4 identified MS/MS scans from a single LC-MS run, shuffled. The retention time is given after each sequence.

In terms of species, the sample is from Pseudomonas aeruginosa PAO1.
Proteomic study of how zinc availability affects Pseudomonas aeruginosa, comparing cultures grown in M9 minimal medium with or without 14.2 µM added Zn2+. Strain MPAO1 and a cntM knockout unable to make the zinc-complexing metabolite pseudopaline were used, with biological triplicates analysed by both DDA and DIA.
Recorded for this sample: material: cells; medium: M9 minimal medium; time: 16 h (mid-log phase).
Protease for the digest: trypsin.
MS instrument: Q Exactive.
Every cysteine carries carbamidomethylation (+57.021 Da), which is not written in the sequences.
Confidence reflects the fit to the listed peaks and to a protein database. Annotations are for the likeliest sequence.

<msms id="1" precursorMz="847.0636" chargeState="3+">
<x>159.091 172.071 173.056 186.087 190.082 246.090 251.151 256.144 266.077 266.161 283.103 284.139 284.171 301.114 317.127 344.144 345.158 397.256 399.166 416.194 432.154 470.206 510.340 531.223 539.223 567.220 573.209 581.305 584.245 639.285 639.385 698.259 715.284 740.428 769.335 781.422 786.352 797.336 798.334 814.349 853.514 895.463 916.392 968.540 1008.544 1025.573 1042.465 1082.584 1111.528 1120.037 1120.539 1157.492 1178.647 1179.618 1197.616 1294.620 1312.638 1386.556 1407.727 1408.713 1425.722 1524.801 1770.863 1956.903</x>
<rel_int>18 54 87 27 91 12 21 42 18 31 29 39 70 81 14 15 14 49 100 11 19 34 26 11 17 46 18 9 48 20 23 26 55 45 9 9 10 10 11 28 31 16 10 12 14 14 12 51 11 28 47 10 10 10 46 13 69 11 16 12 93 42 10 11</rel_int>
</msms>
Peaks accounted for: 159.091 (imm. W), 173.056 (b2), 186.087 (internal GQ), 246.090 (internal NM), 251.151 (internal LH), 256.144 (internal PW-CO), 266.161 (y2-H2O), 283.103 (b3-H2O), 284.139 (internal PW), 284.171 (y2), 301.114 (b3), 317.127 (internal ANM), 344.144 (internal LDD), 345.158 (internal NMV), 397.256 (y3), 399.166 (internal PWD), 416.194 (internal ANMV), 432.154 (internal DANM), 470.206 (internal PWDA), 510.340 (y4), 567.220 (b5-NH3), 584.245 (b5), 639.385 (y5), 715.284 (internal PWDANM), 740.428 (y6), 853.514 (y7), 968.540 (y8), 1008.544 (y9-NH3), 1082.584 (y10), 1111.528 (y20-NH3²⁺), 1120.037 (y20²⁺), 1120.539 (y20²⁺ M+1), 1197.616 (y11), 1294.620 (y12-H2O), 1312.638 (y12), 1425.722 (y13), 1524.801 (y14)
Best candidate: DGQPWDANMVLDDGGDLTEILHK
Probability correct: 0.99
Recorded at 182.7 min

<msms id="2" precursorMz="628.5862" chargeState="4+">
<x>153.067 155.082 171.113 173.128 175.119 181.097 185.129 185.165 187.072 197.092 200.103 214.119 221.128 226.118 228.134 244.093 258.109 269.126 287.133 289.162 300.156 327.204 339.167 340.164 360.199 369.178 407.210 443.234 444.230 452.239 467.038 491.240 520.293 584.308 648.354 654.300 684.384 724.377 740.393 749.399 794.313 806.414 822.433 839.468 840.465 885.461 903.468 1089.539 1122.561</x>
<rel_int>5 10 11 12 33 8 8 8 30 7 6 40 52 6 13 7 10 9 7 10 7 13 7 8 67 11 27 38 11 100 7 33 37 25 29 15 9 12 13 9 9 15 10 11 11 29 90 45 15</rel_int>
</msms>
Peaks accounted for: 155.082 (internal PG), 171.113 (internal IG), 175.119 (y1), 185.129 (internal IA), 187.072 (internal GE), 197.092 (b2-NH3), 200.103 (internal AQ), 214.119 (b2), 228.134 (internal NI), 258.109 (internal GEA), 300.156 (internal IGE), 327.204 (b3), 407.210 (y3), 443.234 (y8-H2O²⁺), 452.239 (y8²⁺), 520.293 (y4), 584.308 (b6), 648.354 (y5), 740.393 (b8), 749.399 (y6), 806.414 (y7), 822.433 (b9-NH3), 839.468 (b9), 840.465 (b9 M+1), 885.461 (y8-H2O), 903.468 (y8), 1089.539 (y10)
Best candidate: VNIGEAVGVIAAQSIGEPGTQLTMR
Probability correct: 0.99
Recorded at 185.9 min

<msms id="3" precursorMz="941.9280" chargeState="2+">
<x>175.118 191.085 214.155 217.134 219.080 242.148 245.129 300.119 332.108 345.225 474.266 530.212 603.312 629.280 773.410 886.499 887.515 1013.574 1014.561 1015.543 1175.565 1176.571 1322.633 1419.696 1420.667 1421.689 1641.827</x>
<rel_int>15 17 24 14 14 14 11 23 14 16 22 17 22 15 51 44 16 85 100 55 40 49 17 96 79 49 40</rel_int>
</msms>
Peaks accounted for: 175.118 (y1), 191.085 (a2), 217.134 (internal PF-CO), 219.080 (b2), 245.129 (internal PF), 332.108 (b3-H2O), 345.225 (y3), 474.266 (y4), 603.312 (y5), 773.410 (y7), 886.499 (y8), 1015.543 (y9), 1175.565 (y10), 1176.571 (y10 M+1), 1322.633 (y11), 1419.696 (y12)
Best candidate: MSMNPFCEIAVEEAVR
Probability correct: 0.99
Recorded at 175.4 min

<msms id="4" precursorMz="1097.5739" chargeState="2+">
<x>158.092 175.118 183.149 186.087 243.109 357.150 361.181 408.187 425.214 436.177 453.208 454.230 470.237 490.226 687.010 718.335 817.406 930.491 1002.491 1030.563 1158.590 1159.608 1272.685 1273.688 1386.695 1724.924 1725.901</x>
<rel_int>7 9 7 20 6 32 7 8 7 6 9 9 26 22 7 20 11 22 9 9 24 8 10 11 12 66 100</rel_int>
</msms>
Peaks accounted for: 158.092 (a2), 175.118 (y1), 186.087 (b2), 243.109 (b3), 357.150 (b4), 361.181 (y3), 453.208 (b5-NH3), 454.230 (internal PLQD), 470.237 (b5), 490.226 (y4), 718.335 (y6), 817.406 (y7), 930.491 (y8), 1158.590 (y10), 1386.695 (y12), 1724.924 (y15)
Best candidate: NAGNLPLQDIEVLVLDEADR
Probability correct: 0.99
Recorded at 200.5 min